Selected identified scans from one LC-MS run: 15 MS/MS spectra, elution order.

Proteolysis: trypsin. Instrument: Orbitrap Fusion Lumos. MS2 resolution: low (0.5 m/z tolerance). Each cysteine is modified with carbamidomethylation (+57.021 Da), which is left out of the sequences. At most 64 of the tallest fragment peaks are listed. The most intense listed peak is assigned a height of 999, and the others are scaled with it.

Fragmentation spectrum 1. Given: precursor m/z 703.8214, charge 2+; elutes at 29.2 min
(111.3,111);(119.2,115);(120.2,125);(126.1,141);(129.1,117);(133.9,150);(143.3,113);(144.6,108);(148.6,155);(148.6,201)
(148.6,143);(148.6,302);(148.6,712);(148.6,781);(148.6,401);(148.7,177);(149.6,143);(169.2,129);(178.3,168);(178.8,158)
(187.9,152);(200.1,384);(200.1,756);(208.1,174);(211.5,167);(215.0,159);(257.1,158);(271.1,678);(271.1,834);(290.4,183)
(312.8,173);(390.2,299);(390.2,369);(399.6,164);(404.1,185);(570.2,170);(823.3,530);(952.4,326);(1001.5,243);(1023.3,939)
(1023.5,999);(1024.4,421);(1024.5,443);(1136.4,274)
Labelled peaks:
b2: 200.1
b3: 271.1
y4: 390.2
y8: 823.3
y9: 952.4
y10: 1023.5
y10 isotope: 1024.4
y11: 1136.4
Putative peptide: AQAIAESCADSGAR
Probability: 0.90
Precursor error: +1.9 ppm

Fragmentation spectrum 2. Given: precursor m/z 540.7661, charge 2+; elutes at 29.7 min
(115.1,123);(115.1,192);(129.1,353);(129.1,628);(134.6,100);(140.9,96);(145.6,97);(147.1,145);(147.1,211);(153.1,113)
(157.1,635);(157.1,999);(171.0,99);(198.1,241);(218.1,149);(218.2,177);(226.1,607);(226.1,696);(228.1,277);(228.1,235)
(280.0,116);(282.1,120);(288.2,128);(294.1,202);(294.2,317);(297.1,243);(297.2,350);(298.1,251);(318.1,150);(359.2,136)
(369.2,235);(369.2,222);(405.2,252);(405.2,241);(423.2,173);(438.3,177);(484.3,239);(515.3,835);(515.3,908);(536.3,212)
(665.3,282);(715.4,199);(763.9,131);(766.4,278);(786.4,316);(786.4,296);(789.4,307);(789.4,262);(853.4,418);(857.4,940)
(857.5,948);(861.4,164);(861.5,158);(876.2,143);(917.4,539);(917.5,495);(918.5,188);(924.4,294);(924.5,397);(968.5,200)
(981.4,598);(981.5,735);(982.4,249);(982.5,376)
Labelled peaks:
a2: 129.1
y1: 147.1
b2: 157.1
b3: 228.1
y2: 294.2
b4-H2O: 297.2
y3-H2O: 405.2
y3: 423.2
y4: 536.3
y5: 665.3
y6: 766.4
y7: 853.4
y8: 924.5
y9: 981.5
y9 isotope: 982.4
Putative peptide: VGASTEIEM[+15.9949]K
Probability: 0.99
Precursor error: +0.7 ppm

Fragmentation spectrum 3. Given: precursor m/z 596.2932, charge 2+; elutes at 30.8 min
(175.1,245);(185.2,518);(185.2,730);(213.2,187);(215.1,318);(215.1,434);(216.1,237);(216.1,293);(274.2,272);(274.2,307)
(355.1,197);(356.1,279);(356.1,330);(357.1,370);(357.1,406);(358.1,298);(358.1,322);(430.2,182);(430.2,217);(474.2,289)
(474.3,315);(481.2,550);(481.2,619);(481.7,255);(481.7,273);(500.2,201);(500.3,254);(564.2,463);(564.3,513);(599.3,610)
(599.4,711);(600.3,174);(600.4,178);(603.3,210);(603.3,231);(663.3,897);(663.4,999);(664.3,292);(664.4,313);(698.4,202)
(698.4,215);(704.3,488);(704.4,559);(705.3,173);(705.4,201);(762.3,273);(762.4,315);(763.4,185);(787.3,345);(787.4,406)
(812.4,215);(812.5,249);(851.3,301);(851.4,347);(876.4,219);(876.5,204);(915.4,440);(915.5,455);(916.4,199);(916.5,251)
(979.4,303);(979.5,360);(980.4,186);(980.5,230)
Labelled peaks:
y1: 175.1
b2: 215.1
b4: 430.2
y4: 564.3
y5: 663.4
y5 isotope: 664.3
y6: 762.4
y6 isotope: 763.4
y7: 876.4
Putative peptide: VDTNVVM[+15.9949]NQR
Probability: 0.90
Precursor error: +0.4 ppm

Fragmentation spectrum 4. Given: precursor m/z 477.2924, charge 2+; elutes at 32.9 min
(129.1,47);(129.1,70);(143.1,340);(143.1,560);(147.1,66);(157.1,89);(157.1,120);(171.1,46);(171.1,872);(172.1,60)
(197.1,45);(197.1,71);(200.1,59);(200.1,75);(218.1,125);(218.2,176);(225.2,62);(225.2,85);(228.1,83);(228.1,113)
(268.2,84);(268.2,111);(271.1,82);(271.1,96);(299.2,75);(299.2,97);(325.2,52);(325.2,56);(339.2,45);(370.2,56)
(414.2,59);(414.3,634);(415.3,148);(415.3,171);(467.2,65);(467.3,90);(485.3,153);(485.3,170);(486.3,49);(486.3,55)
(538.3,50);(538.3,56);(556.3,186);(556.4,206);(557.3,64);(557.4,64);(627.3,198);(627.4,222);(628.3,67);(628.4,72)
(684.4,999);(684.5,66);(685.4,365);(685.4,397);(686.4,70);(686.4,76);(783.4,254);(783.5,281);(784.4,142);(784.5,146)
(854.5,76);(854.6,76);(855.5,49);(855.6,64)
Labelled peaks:
y1-H2O: 129.1
a2: 143.1
y1: 147.1
b2: 171.1
y2-H2O: 200.1
y2: 218.2
a4 or y3-H2O: 299.2
a5: 370.2
y4: 414.3
y4 isotope: 415.3
y5-H2O: 467.3
y5: 485.3
y5 isotope: 486.3
y6-H2O: 538.3
y6: 556.4
y6 isotope: 557.3
y7: 627.4
y7 isotope: 628.3
y8: 684.4
y9: 783.5
y9 isotope: 784.4
y10: 854.6
y10 isotope: 855.5
Putative peptide: VAVGAAAPVAK
Probability: 0.99
Precursor error: -0.3 ppm

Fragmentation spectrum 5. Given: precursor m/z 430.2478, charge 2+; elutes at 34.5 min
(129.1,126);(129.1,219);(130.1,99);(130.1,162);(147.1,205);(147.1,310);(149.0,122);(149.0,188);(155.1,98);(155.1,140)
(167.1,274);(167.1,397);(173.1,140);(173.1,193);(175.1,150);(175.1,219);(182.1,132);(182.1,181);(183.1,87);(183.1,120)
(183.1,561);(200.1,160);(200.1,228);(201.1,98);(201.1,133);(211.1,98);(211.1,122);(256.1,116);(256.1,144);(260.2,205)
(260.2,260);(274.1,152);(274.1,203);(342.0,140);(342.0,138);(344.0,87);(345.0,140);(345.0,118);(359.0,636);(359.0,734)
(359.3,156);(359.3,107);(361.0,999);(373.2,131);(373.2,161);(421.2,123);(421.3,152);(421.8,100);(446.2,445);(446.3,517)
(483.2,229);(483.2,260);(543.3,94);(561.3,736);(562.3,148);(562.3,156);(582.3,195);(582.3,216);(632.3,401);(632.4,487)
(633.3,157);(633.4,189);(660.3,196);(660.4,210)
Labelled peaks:
y1-H2O: 129.1
y1: 147.1
a2: 200.1
b2-NH3: 211.1
y2: 260.2
y3: 359.3
precursor-H2O 2+: 421.3
b5-H2O: 483.2
b6-H2O: 582.3
y6: 632.4
y6 isotope: 633.3
Putative peptide: QVGSEVLK
Probability: 0.90
Precursor error: -0.0 ppm

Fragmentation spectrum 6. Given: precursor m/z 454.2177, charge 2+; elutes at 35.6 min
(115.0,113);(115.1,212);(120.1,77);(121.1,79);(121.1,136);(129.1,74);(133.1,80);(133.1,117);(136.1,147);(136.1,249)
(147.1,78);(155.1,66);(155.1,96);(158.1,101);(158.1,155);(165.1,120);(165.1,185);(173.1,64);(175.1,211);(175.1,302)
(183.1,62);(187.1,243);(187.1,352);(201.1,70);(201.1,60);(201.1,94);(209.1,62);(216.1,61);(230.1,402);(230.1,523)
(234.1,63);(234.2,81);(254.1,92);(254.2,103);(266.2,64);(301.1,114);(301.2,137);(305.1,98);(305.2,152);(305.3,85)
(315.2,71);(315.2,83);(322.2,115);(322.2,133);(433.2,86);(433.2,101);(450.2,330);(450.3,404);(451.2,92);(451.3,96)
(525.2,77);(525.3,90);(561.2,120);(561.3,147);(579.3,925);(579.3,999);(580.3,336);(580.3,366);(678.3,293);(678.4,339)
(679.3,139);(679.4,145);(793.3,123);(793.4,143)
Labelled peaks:
b2: 115.1
Imm-F: 120.1
y1-NH3: 158.1
y1: 175.1
b3: 230.1
a4: 301.2
y2-NH3: 305.2
y2: 322.2
y3-NH3: 433.2
y3: 450.3
y3 isotope: 451.2
y4-H2O: 561.3
y4: 579.3
y4 isotope: 580.3
y5: 678.4
y5 isotope: 679.3
y6: 793.4
Putative peptide: GGDVEQFR
Probability: 0.99
Precursor error: +1.4 ppm

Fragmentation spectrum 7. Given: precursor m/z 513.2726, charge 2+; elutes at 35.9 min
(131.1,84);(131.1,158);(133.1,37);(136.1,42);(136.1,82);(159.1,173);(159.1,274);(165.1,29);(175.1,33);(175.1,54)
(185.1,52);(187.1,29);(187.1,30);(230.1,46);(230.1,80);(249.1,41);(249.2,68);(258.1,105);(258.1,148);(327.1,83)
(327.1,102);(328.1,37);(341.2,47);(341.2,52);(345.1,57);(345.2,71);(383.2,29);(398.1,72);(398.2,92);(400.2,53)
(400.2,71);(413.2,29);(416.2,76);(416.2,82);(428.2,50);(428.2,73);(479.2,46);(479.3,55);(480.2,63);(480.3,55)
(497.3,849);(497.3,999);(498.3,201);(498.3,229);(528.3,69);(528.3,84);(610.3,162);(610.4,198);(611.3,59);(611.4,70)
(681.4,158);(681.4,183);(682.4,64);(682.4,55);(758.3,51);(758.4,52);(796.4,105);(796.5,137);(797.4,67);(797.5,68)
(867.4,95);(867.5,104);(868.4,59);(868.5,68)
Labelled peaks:
a2: 131.1
b2: 159.1
y1: 175.1
b3: 230.1
y5 2+: 249.2
b4-H2O: 327.1
y7 2+: 341.2
b4: 345.2
y4-NH3: 383.2
b5-H2O: 398.2
y4: 400.2
b5: 416.2
y5-H2O: 479.3
y5-NH3: 480.2
y5: 497.3
y5 isotope: 498.3
y6: 610.4
y6 isotope: 611.3
y7: 681.4
y7 isotope: 682.4
y8: 796.5
y8 isotope: 797.4
y9: 867.5
y9 isotope: 868.4
Putative peptide: SAADALPPGAR
Probability: 0.99
Precursor error: +0.5 ppm

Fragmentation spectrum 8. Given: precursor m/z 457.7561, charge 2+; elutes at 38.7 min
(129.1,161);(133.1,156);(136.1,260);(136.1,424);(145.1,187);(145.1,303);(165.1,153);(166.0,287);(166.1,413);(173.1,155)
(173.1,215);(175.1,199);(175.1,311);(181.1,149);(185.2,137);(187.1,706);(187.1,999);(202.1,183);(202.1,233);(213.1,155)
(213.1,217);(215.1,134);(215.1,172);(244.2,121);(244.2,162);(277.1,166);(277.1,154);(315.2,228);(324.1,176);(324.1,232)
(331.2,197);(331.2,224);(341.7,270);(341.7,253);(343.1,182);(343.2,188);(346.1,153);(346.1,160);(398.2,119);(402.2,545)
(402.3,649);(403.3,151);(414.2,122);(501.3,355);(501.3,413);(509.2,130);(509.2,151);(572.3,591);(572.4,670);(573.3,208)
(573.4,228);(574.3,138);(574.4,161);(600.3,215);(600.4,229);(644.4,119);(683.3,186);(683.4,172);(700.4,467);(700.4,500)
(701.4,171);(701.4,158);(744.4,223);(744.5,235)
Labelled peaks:
y1: 175.1
a2: 187.1
b2: 215.1
a3: 315.2
y3: 331.2
b3: 343.2
y4: 402.3
y4 isotope: 403.3
b4: 414.2
y5: 501.3
y6: 572.4
y6 isotope: 573.3
y7-NH3: 683.3
y7: 700.4
y7 isotope: 701.4
Putative peptide: DVQAVAGVR
Probability: 0.99
Precursor error: -0.5 ppm

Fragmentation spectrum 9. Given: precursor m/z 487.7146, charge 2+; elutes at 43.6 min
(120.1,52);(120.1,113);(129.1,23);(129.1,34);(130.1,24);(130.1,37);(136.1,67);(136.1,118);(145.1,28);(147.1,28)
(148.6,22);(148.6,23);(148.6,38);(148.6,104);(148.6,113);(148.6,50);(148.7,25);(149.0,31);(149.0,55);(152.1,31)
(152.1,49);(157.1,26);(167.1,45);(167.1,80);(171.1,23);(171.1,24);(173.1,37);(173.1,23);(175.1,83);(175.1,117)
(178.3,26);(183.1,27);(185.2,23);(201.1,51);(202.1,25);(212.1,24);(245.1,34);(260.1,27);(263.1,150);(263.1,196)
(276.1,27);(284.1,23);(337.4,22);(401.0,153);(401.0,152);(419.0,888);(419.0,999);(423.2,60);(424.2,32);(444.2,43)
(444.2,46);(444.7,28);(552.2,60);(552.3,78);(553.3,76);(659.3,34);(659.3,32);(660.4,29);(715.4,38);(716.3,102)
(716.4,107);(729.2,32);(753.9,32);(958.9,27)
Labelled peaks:
Imm-F: 120.1
Imm-Y: 136.1
a2: 145.1
y1-H2O: 157.1
b2: 173.1
y1: 175.1
b3: 260.1
y5: 715.4
Putative peptide: DGSYETFR
Probability: 0.90
Precursor error: +0.5 ppm

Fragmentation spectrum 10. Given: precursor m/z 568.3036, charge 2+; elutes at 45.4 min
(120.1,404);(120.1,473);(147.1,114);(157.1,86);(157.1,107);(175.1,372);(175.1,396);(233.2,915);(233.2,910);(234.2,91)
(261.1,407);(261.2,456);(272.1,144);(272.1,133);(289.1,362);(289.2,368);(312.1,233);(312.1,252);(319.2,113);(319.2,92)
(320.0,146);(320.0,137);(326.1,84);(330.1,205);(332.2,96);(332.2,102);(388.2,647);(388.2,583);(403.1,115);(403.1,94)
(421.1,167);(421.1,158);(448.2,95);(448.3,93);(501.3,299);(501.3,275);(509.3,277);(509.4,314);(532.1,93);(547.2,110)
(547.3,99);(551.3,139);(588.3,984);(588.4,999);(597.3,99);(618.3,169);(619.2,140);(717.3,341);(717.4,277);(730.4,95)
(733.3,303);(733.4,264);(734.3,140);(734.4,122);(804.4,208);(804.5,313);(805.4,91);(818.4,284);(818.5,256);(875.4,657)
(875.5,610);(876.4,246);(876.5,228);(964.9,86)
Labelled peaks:
y1: 147.1
a2: 233.2
b2: 261.2
y3: 319.2
b3: 332.2
b4 or y8 2+: 403.1
y4: 448.2
y5: 547.2
y6: 618.3
y7: 733.3
y8: 804.5
y8 isotope: 805.4
y9: 875.4
Putative peptide: FLAADAVETAK
Probability: 0.99
Precursor error: +0.5 ppm

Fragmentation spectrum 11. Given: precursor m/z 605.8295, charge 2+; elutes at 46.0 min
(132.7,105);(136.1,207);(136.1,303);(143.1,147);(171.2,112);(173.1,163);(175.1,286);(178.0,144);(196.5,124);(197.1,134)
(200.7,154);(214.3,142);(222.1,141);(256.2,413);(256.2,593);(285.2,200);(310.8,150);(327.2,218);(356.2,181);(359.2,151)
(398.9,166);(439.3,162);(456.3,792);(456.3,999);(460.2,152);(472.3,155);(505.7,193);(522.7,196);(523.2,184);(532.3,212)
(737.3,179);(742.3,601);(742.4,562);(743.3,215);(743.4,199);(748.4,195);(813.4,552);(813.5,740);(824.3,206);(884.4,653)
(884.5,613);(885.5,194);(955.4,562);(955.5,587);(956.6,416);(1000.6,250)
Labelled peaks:
b2: 143.1
y1: 175.1
b3: 256.2
b4: 327.2
y3: 359.2
y4-NH3: 439.3
y4: 456.3
b9-H2O: 737.3
y7: 742.3
y8: 813.5
y9: 884.4
y10: 955.5
y10 isotope: 956.6
Putative peptide: AAIAAAGNDPLAR
Probability: 0.99
Precursor error: -1.8 ppm

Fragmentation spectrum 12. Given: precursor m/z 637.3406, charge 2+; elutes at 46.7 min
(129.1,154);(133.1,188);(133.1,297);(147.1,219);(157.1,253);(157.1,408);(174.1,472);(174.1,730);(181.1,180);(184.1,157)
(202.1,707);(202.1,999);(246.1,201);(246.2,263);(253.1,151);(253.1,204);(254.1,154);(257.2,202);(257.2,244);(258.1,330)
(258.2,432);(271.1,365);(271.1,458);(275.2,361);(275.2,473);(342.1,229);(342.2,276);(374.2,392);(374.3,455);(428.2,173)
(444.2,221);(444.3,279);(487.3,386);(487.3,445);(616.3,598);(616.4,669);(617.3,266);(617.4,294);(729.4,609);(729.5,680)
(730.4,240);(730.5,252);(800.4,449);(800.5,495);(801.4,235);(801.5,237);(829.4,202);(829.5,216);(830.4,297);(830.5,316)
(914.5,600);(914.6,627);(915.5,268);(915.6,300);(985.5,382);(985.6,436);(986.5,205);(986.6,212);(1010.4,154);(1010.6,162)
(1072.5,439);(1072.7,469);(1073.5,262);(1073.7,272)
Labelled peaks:
y1-H2O: 129.1
y1: 147.1
a2: 174.1
b2-H2O: 184.1
b2: 202.1
y2-H2O: 257.2
b3-H2O: 271.1
y2: 275.2
b4-H2O: 342.2
y3: 374.3
y4: 487.3
y5: 616.4
y5 isotope: 617.3
y6: 729.5
y6 isotope: 730.4
y7: 800.5
y7 isotope: 801.4
y8: 914.6
y8 isotope: 915.5
y9: 985.6
y9 isotope: 986.5
y10: 1072.7
y10 isotope: 1073.5
Putative peptide: NSSANAIELVQK
Probability: 0.99
Precursor error: -0.6 ppm

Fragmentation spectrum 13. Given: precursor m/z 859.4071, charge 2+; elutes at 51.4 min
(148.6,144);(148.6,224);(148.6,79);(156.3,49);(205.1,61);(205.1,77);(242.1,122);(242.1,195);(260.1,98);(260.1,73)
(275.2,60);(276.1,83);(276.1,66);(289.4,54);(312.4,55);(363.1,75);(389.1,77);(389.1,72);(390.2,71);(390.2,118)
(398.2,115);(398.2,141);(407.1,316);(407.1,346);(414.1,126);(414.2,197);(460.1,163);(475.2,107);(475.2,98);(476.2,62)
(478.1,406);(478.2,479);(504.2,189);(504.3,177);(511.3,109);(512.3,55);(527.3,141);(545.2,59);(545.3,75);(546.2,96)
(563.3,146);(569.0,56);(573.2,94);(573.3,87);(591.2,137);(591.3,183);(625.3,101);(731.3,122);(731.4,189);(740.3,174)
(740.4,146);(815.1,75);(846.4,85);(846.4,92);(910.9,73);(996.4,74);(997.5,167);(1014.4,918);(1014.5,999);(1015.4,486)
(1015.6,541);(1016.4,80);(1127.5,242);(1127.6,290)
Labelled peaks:
b3-H2O: 242.1
b3: 260.1
y3: 275.2
b4-H2O: 389.1
y4: 390.2
b4: 407.1
b5-H2O: 460.1
b5: 478.2
y5: 504.2
a6: 563.3
b6-H2O: 573.2
b6: 591.3
y7: 731.4
y8: 846.4
y10-H2O: 996.4
y10-NH3: 997.5
y10: 1014.5
y10 isotope: 1015.4
y11: 1127.6
Putative peptide: DSGM[+15.9949]AIIPADNINDGAK
Probability: 0.99
Precursor error: +0.5 ppm

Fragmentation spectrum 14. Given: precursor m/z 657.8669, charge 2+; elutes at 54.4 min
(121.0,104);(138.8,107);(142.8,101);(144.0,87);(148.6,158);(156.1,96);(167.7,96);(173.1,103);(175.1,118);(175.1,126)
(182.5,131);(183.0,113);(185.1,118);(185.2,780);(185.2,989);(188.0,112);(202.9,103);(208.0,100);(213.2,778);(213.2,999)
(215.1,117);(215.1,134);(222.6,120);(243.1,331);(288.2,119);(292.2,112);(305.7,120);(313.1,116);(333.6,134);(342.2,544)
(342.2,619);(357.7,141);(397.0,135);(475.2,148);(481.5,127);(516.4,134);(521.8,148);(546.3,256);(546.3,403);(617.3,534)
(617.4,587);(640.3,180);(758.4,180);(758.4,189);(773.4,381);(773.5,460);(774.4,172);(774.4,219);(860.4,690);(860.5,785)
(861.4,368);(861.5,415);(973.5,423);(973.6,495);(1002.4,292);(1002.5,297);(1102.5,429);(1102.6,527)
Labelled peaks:
a2: 185.2
b2: 213.2
b3: 342.2
y5: 475.2
y6: 546.3
y7: 617.4
y9: 773.5
y9 isotope: 774.4
y10: 860.5
y10 isotope: 861.4
y11: 973.6
y12: 1102.6
Putative peptide: VLELSGVAAADAAK
Probability: 0.99
Precursor error: +0.1 ppm

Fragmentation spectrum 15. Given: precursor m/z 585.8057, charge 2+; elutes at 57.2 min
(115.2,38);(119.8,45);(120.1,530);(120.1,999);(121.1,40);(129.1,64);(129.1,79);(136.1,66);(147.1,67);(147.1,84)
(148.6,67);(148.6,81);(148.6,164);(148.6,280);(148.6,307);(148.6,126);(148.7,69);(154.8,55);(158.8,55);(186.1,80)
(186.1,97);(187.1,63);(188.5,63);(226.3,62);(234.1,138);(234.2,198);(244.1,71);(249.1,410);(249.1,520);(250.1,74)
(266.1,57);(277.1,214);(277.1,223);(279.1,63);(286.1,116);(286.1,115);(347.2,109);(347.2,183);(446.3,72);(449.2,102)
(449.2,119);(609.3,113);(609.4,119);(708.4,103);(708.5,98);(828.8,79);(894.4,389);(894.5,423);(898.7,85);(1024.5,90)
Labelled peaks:
y1-H2O: 129.1
Imm-Y: 136.1
y1: 147.1
y2: 234.2
a2: 249.1
b2: 277.1
y3: 347.2
y4: 446.3
y5: 609.4
y6: 708.4
y8: 894.5
b9: 1024.5
Putative peptide: FEGEVYVLSK
Probability: 0.99
Precursor error: +0.0 ppm